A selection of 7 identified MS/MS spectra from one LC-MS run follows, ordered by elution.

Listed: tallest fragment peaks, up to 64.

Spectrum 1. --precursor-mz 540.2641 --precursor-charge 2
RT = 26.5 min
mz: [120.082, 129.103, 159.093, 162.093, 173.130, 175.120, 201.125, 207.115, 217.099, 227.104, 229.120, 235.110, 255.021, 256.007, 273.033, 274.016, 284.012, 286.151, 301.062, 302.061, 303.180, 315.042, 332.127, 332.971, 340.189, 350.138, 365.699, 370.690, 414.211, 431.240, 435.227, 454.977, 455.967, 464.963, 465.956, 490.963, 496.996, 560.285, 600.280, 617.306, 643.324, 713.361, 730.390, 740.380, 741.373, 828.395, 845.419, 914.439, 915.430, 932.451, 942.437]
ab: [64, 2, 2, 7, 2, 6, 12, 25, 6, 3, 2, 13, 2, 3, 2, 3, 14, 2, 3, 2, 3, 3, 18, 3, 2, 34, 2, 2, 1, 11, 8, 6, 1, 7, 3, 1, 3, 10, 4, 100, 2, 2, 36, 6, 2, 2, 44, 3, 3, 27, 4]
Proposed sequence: FSDIGEQQR (firm)
PTMs: none
Error: +8.6 ppm
Protein: Terminal nucleotidyltransferase 5A (TENT5A, Q96IP4)
Protein positions: 326-334
Organism: Homo sapiens
Order not shown by the fragments: none
Peak identities: 120.082 F immonium, 175.120 y1, 201.125 internal-DI-CO, 207.115 a2, 217.099 b2-H2O, 229.120 internal-DI, 235.110 b2, 286.151 y2-NH3, 303.180 y2, 332.127 b3-H2O, 350.138 b3, 365.699 y6++, 414.211 y3-NH3, 431.240 y3, 560.285 y4, 600.280 y5-NH3, 617.306 y5, 713.361 y6-NH3, 730.390 y6, 828.395 y7-NH3, 845.419 y7, 914.439 y8-H2O, 915.430 y8-NH3, 932.451 y8

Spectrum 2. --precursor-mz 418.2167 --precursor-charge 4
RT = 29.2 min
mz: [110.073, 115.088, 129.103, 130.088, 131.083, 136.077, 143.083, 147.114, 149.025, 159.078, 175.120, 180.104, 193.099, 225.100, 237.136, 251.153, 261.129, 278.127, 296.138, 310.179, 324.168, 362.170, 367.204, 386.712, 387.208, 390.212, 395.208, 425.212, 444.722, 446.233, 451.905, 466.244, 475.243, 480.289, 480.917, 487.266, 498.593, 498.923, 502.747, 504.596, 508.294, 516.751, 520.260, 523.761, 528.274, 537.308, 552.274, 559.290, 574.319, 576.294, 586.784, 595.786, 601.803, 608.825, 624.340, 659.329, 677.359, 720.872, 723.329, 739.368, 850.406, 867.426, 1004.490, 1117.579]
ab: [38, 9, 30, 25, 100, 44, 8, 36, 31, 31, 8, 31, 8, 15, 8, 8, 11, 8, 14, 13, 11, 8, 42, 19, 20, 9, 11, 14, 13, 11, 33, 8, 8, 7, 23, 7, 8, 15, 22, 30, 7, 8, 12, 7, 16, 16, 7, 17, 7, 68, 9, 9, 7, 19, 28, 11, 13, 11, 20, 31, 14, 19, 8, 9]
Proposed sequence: SAASHVLHQDSGLGYK (firm)
PTMs: none
Error: +9.4 ppm
Protein: Terminal nucleotidyltransferase 5A (TENT5A, Q96IP4)
Protein positions: 123-138
Organism: Homo sapiens
Order not shown by the fragments: none
Peak identities: 110.073 H immonium, 115.088 internal-AA-CO, 129.103 y1-H2O, 130.088 y1-NH3, 131.083 a2, 136.077 Y immonium, 143.083 internal-AA, 147.114 y1, 159.078 b2, 225.100 internal-SH, 237.136 internal-HV, 251.153 internal-LH, 278.127 internal-ASH-H2O, 296.138 internal-ASH, 310.179 y2, 324.168 internal-SHV, 367.204 y3, 395.208 internal-ASHV, 425.212 y8-H2O++, 451.905 y12+++, 466.244 b9++, 480.289 y4, 480.917 y13+++, 502.747 y9++, 504.596 y14+++, 523.761 b10++, 528.274 y15+++, 537.308 y5, 559.290 y10++, 586.784 b12-H2O++, 595.786 b12++, 608.825 y11++, 624.340 y6, 677.359 y12++, 720.872 y13++, 739.368 y7, 850.406 y8-NH3, 867.426 y8, 1004.490 y9, 1117.579 y10

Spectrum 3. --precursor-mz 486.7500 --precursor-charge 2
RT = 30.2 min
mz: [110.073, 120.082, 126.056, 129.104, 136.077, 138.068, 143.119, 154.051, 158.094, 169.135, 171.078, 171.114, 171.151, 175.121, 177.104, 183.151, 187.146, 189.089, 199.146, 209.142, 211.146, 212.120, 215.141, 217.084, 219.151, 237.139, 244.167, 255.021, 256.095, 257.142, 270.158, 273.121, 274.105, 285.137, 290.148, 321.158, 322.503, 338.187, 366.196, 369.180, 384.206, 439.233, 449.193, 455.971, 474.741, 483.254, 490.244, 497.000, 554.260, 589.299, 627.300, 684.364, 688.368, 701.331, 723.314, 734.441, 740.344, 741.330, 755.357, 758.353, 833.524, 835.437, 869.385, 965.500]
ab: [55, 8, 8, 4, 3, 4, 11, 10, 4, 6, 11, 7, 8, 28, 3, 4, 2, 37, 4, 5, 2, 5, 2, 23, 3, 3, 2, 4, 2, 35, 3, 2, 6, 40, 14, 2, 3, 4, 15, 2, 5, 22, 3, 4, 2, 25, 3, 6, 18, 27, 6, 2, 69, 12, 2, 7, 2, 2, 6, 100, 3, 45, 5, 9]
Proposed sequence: HFVGLEDR (good)
PTMs: none
Error: +3.0 ppm
Protein: Terminal nucleotidyltransferase 5A (TENT5A, Q96IP4)
Protein positions: 343-350
Organism: Homo sapiens
Order not shown by the fragments: G4-E6
Peak identities: 110.073 H immonium, 120.082 F immonium, 143.119 internal-GL-CO, 158.094 y1-NH3, 171.114 internal-GL, 175.121 y1, 257.142 a2, 273.121 y2-NH3, 285.137 b2, 290.148 y2, 366.196 b3-H2O, 384.206 b3, 589.299 y5, 688.368 y6, 835.437 y7

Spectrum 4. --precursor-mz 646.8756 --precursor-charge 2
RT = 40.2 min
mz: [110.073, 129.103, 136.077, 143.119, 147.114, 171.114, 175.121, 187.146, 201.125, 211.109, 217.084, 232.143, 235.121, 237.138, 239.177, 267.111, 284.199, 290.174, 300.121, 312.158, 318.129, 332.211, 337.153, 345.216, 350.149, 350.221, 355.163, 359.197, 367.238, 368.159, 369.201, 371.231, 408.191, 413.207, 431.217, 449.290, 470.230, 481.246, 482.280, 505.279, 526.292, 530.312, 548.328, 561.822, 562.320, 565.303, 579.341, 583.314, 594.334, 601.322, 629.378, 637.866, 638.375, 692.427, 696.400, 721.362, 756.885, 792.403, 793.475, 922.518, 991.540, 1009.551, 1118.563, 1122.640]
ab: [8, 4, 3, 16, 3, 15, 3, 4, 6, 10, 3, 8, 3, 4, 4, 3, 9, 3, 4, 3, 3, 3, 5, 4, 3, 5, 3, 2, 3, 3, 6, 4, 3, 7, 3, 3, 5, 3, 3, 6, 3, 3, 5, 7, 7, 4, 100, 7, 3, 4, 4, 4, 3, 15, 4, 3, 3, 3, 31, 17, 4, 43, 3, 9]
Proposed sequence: GILSETIPIHGR (firm)
PTMs: none
Error: +9.1 ppm
Protein: Terminal nucleotidyltransferase 5A (TENT5A, Q96IP4)
Protein positions: 76-87
Organism: Homo sapiens
Order not shown by the fragments: G1-I2, P8-I9
Peak identities: 110.073 H immonium, 143.119 a2, 171.114 b2, 175.121 y1, 201.125 internal-LS, 217.084 internal-SE, 232.143 y2, 284.199 b3, 369.201 y3, 371.231 b4, 431.217 internal-LSET, 505.279 y9++, 561.822 y10++, 562.320 y5-NH3, 579.341 y5, 583.314 b6-H2O, 601.322 b6, 637.866 precursor-H2O++, 692.427 y6, 696.400 b7-H2O, 793.475 y7, 922.518 y8, 991.540 y9-H2O, 1009.551 y9, 1122.640 y10

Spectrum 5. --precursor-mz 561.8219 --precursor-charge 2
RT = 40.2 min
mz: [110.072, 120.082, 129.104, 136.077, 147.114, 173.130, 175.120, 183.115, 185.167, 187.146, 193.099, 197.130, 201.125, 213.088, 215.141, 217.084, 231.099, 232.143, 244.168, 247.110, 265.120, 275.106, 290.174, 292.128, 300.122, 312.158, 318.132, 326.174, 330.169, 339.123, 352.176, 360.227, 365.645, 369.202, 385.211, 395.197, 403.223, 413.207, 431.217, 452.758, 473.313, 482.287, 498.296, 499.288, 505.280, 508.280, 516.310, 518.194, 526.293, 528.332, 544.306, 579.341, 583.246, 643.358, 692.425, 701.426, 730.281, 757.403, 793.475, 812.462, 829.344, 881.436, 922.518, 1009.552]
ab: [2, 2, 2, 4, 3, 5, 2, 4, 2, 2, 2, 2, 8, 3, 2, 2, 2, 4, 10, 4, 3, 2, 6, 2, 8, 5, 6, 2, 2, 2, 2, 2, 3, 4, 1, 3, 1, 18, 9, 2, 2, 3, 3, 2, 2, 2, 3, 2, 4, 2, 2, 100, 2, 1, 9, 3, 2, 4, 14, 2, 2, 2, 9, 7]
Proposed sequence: LSETIPIHGR (firm)
PTMs: none
Error: +8.8 ppm
Protein: Terminal nucleotidyltransferase 5A (TENT5A, Q96IP4)
Protein positions: 78-87
Organism: Homo sapiens
Order not shown by the fragments: none
Peak identities: 110.072 H immonium, 173.130 a2, 175.120 y1, 183.115 b2-H2O, 187.146 internal-TI-CO, 197.130 internal-TI-H2O, 201.125 b2, 213.088 internal-ET-H2O, 215.141 internal-TI, 217.084 internal-SE, 231.099 internal-ET, 232.143 y2, 290.174 y5++, 300.122 internal-SET-H2O, 312.158 b3-H2O, 318.132 internal-SET, 330.169 b3, 352.176 y3-NH3, 369.202 y3, 403.223 a4, 413.207 b4-H2O, 431.217 b4, 452.758 y8-H2O++, 482.287 y4, 505.280 y9++, 516.310 a5, 526.293 b5-H2O, 544.306 b5, 579.341 y5, 692.425 y6, 793.475 y7, 922.518 y8, 1009.552 y9

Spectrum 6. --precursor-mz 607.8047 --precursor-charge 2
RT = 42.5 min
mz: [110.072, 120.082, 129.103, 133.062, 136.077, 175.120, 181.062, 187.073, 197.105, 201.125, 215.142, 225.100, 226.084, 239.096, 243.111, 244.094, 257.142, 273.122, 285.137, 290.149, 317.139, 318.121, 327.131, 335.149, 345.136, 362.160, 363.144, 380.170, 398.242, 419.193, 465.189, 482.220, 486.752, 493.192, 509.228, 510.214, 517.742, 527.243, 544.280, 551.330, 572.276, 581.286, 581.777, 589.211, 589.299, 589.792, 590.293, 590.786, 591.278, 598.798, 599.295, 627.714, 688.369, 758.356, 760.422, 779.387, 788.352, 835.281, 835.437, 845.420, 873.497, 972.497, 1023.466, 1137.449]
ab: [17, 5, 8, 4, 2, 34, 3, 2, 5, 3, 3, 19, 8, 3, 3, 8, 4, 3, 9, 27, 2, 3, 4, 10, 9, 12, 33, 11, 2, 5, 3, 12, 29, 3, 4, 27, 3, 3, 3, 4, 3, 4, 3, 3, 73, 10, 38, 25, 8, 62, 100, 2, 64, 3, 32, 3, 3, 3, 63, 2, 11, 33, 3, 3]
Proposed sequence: QNHFVGLEDR (firm)
PTMs: none
Error: +8.9 ppm
Protein: Terminal nucleotidyltransferase 5A (TENT5A, Q96IP4)
Protein positions: 341-350
Organism: Homo sapiens
Order not shown by the fragments: Q1-N2, G6-L7
Peak identities: 110.072 H immonium, 120.082 F immonium, 175.120 y1, 225.100 b2-H2O, 226.084 b2-NH3, 243.111 b2, 257.142 internal-HF-CO, 273.122 y2-NH3, 285.137 internal-HF, 290.149 y2, 362.160 b3-H2O, 363.144 b3-NH3, 380.170 b3, 419.193 y3, 486.752 y8++, 509.228 b4-H2O, 510.214 b4-NH3, 527.243 b4, 572.276 y5-NH3, 589.299 y5, 598.798 precursor-H2O++, 599.295 precursor-NH3++, 688.369 y6, 779.387 b7-NH3, 835.437 y7, 972.497 y8, 1023.466 b9-NH3

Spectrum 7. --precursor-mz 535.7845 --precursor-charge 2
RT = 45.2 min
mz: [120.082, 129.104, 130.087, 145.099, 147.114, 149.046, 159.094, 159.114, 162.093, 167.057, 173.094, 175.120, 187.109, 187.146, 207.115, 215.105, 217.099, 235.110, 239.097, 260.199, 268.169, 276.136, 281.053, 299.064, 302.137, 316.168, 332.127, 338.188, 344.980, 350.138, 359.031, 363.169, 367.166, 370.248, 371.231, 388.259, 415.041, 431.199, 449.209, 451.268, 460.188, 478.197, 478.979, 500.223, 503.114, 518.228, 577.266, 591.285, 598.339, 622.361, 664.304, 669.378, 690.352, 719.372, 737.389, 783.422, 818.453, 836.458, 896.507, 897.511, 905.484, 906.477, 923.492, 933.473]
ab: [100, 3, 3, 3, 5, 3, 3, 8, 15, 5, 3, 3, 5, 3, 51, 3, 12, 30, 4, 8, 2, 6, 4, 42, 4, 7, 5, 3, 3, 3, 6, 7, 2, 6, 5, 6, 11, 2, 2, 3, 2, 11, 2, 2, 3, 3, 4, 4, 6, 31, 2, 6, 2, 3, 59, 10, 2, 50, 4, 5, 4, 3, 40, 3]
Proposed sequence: FSVDSFQIK (firm)
PTMs: none
Error: +9.4 ppm
Protein: Terminal nucleotidyltransferase 5A (TENT5A, Q96IP4)
Protein positions: 228-236
Organism: Homo sapiens
Order not shown by the fragments: none
Peak identities: 120.082 F immonium, 129.104 y1-H2O, 130.087 y1-NH3, 147.114 y1, 159.114 internal-SV-CO, 187.109 internal-SV, 207.115 a2, 215.105 internal-VD, 217.099 b2-H2O, 235.110 b2, 260.199 y2, 268.169 y4++, 276.136 internal-FQ, 302.137 internal-SVD, 316.168 b3-H2O, 332.127 internal-DSF-H2O, 350.138 internal-DSF, 363.169 internal-SFQ, 370.248 y3-H2O, 371.231 y3-NH3, 388.259 y3, 431.199 b4-H2O, 449.209 b4, 478.197 internal-DSFQ, 518.228 b5-H2O, 622.361 y5, 719.372 y6-H2O, 737.389 y6, 818.453 y7-H2O, 836.458 y7, 905.484 y8-H2O, 923.492 y8

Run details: Organism of origin: Homo sapiens. These are HCD spectra.